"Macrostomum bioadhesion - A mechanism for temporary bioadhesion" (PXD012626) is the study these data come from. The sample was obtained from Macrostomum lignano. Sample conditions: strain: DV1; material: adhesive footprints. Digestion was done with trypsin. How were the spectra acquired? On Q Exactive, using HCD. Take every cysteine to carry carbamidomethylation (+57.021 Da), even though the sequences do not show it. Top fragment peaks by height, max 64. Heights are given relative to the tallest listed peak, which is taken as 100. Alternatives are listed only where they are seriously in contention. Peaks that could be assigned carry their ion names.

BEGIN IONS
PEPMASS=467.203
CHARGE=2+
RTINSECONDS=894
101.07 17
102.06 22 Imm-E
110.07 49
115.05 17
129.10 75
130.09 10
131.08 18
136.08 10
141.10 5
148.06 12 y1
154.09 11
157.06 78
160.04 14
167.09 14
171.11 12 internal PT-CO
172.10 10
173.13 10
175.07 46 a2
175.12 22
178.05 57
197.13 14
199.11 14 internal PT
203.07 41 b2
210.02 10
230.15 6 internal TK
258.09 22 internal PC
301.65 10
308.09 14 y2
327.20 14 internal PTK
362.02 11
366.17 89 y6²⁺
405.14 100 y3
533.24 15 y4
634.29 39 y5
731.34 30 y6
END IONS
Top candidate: SDPTKPCE (99%)
Mods: only the fixed ones; Theoretical neutral mass: 932.3909 Da; Matched intensity: 51%; Backbone bonds with an ion: 6 of 7; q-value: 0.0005; Observed mass: 932.391 Da; Residues whose order the peaks leave open: S1-D2